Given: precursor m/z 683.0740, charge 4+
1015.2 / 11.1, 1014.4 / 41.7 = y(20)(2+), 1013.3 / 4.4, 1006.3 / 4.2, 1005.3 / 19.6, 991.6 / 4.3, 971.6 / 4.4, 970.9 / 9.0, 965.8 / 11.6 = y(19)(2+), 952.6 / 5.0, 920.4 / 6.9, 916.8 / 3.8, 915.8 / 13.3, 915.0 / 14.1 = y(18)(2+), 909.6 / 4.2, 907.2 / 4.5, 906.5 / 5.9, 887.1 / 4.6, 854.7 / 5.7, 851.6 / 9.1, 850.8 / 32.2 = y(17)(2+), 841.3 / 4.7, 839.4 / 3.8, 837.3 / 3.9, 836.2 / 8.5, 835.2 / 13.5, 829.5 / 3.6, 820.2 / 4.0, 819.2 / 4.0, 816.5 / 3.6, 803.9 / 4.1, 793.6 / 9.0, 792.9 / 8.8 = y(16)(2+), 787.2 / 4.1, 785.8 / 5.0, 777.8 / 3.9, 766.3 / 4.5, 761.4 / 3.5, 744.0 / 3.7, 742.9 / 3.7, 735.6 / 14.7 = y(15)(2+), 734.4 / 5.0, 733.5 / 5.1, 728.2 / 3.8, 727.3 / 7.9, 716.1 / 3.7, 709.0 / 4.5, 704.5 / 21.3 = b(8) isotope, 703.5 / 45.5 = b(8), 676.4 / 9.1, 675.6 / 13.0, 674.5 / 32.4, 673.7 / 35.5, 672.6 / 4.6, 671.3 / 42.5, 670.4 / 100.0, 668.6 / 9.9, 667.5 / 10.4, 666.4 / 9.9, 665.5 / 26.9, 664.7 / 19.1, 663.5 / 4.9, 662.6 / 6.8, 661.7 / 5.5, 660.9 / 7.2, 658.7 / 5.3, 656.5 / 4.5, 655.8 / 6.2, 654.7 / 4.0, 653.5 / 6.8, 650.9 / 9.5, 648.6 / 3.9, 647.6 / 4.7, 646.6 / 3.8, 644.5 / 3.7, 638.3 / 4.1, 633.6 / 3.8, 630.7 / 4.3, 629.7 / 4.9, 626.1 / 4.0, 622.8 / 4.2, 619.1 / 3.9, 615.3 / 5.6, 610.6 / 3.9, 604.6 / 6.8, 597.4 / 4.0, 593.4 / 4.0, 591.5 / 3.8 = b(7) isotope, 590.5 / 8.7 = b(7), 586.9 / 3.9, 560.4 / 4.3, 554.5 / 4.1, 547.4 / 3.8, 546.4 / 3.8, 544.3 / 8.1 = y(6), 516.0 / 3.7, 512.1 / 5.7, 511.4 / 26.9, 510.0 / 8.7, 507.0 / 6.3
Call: AHGPAVGLPTEDDMGNSEVGHNALGAGR [90%]
Modified residues: none
Molecular formula: C112H177N37O41S
Calculated monoisotopic mass: 2728.2623 Da
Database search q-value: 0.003
Measured neutral mass: 2728.267 Da
Stretches of unproven order: A1-G7, M14-N22, A23-R28

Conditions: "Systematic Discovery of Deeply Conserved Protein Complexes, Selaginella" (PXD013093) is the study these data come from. Sample organism: Selaginella moellendorffii. enzyme=trypsin. These spectra were measured on Orbitrap Fusion Lumos. Fragment masses are of low resolution, good to about 0.5 m/z.